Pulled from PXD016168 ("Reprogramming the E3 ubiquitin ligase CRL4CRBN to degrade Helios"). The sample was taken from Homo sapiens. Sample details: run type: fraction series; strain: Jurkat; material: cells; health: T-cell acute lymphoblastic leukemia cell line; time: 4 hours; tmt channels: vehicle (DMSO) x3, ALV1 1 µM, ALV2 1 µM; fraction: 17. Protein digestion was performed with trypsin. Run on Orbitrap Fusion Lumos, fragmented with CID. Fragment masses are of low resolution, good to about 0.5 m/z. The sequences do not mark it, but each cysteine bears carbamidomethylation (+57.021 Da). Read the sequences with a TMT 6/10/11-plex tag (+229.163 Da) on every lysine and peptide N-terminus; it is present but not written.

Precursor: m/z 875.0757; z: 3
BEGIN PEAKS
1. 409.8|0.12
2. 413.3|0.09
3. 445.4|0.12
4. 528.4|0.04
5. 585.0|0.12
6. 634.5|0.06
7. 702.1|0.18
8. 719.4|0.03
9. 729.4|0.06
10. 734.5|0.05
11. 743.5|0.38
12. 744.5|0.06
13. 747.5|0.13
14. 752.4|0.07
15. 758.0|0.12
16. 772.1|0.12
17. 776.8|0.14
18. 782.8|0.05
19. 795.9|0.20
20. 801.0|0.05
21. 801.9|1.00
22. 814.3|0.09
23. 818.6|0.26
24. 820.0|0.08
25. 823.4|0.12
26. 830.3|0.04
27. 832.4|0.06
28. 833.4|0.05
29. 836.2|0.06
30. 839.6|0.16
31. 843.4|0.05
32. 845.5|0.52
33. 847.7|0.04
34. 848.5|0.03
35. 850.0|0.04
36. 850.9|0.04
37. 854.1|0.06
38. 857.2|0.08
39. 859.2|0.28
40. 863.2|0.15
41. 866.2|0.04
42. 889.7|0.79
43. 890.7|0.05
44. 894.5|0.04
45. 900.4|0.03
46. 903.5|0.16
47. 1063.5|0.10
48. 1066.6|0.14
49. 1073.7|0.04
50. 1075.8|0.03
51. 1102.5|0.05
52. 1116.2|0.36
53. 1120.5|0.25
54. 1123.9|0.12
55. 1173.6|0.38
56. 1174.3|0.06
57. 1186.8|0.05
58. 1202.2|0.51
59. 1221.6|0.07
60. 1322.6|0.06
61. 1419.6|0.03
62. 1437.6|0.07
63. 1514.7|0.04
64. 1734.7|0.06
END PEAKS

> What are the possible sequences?
VFTGLAAPSLDTTGCCNHVDGMA - 99%

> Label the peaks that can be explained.
409.8 b6^2, 445.4 b7^2, 634.5 b4, 702.1 b12^2, 719.4 y13^2, 743.5 y7 or b13-H2O^2, 747.5 b5, 772.1 b14-H2O^2, 818.6 b6, 859.2 y16-H2O^2, 889.7 b7, 890.7 b7 M+1, 894.5 y17-H2O^2, 903.5 y8, 1063.5 y9, 1066.6 b18^2, 1073.7 b9, 1102.5 y10-H2O, 1116.2 b19^2, 1120.5 y10, 1173.6 b20^2, 1186.8 b10, 1202.2 b21^2, 1221.6 y11, 1322.6 y12, 1419.6 y13-H2O, 1437.6 y13, 1734.7 y16

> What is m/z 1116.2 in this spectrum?
The annotation at m/z 1116.2 is b19^2, which stands for the first 19 residues (VFTGLAAPSLDTTGCCNHV), charge 2+.

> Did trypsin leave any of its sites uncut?
Count: 0.

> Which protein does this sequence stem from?
WD repeat and coiled-coil-containing protein (WDCP, Q9H6R7), residues 699 to 721.